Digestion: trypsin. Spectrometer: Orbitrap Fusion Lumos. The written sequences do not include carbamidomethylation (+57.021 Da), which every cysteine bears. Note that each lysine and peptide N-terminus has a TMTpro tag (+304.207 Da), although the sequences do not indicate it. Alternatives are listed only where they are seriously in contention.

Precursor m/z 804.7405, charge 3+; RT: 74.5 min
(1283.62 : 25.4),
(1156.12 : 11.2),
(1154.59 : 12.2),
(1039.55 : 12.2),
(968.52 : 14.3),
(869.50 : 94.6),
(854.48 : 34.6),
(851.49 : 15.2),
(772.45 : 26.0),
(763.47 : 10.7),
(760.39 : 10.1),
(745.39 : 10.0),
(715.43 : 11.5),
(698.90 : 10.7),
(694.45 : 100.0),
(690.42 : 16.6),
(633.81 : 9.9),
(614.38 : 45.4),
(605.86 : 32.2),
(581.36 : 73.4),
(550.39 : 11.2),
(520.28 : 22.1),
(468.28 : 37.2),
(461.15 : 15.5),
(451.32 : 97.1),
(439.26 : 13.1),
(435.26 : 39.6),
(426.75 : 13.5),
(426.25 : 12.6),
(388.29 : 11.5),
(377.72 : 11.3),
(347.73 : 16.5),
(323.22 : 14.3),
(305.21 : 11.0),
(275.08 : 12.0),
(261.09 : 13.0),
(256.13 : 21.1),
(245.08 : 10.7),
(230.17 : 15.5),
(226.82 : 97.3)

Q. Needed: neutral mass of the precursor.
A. By the relation M = (m/z − 1.00728) × 3, M is 2411.200 Da.

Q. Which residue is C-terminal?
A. Lysine (K)

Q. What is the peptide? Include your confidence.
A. YLLCNADEMEPGTYK, 0.99

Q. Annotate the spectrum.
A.
int. DE	245.08
int. PGT	256.13
int. EM	261.09
int. CN	275.08
tag ion	305.21
y4-H2O++	377.72
y5-H2O++	426.25
y5-H2O++ isotope	426.75
y5++	435.26
y1	451.32
int. CNAD	461.15
b1	468.28
b2	581.36
y2	614.38
b3	694.45
y3	715.43
y4	772.45
y5-H2O	851.49
b4	854.48
y5	869.50
b5	968.52
b6	1039.55
b7	1154.59
b8	1283.62

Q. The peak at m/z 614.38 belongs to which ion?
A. The peak at m/z 614.38 is assigned to y2, which represents the last 2 residues (YK), charge 1+.

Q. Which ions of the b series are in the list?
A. b1, b2, b3, b4, b5, b6, b7 and b8.